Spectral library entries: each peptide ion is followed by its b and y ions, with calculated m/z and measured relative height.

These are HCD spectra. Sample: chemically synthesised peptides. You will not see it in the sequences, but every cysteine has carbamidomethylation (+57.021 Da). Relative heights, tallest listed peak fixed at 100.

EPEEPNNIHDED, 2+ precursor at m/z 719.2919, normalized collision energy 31
134.045, 3 (y1)
227.103, 9 (b2)
356.145, 9 (b3)
378.114, 3 (y3)
477.202, 41 (y8^2)
485.188, 4 (b4)
515.173, 54 (y4)
541.723, 1 (y9^2)
588.252, 3 (b10^2)
628.257, 11 (y5)
654.771, 10 (y11^2)
742.300, 13 (y6)
856.343, 9 (y7)
923.411, 1 (b8)
953.396, 100 (y8)
1060.469, 2 (b9)
1082.438, 5 (y9)
1211.481, 5 (y10)

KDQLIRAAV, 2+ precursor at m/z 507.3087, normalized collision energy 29
118.086, 5 (y1)
189.123, 3 (y2)
244.129, 20 (b2)
260.160, 1 (y3)
372.188, 5 (b3)
377.732, 8 (b6^2)
385.748, 2 (y7^2)
413.251, 9 (b7^2)
416.262, 21 (y4)
448.769, 48 (b8^2)
485.272, 7 (b4)
529.346, 36 (y5)
598.356, 6 (b5)
642.430, 30 (y6)
754.457, 4 (b6)
770.488, 55 (y7)
825.494, 1 (b7)
885.515, 100 (y8)
896.531, 5 (b8)

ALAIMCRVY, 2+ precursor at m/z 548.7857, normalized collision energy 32
182.081, 10 (y1)
185.128, 68 (b2)
256.166, 46 (b3)
364.665, 4 (y5^2)
369.250, 4 (b4)
421.207, 2 (y6^2)
437.251, 6 (y3)
597.281, 35 (y4)
660.321, 2 (b6)
728.322, 100 (y5)
816.422, 4 (b7)
841.406, 52 (y6)
912.443, 90 (y7)
915.490, 2 (b8)
1025.527, 2 (y8)

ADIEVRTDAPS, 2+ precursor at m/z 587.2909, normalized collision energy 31
187.071, 10 (b2)
203.103, 100 (y2)
274.140, 5 (y3)
300.155, 7 (b3)
393.211, 2 (b7^2)
429.198, 6 (b4)
450.725, 2 (b8^2)
486.243, 2 (b9^2)
494.259, 1 (y9^2)
528.266, 2 (b5)
534.770, 2 (b10^2)
646.315, 14 (y6)
684.367, 3 (b6)
745.384, 29 (y7)
785.415, 18 (b7)
874.427, 38 (y8)
900.442, 43 (b8)
971.479, 70 (b9)
987.511, 10 (y9)
1102.537, 2 (y10)

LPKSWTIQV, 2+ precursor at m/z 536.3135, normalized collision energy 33
118.086, 20 (y1)
211.144, 11 (b2)
246.145, 43 (y2)
339.239, 13 (b3)
357.203, 10 (b6^2)
359.229, 3 (y3)
413.745, 3 (b7^2)
426.271, 7 (b4)
477.774, 4 (b8^2)
479.771, 6 (y8^2)
612.350, 11 (b5)
646.356, 1 (y5)
713.398, 100 (b6)
826.482, 70 (b7)
861.483, 11 (y7)
954.541, 10 (b8)
958.536, 18 (y8)

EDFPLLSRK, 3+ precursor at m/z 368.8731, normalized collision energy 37
147.113, 5 (y1)
195.627, 1 (y3^2)
245.077, 9 (b2)
252.169, 3 (y4^2)
303.214, 4 (y2)
308.711, 4 (y5^2)
357.237, 21 (y6^2)
390.246, 46 (y3)
392.145, 2 (b3)
503.330, 100 (y4)
616.414, 72 (y5)
713.467, 14 (y6)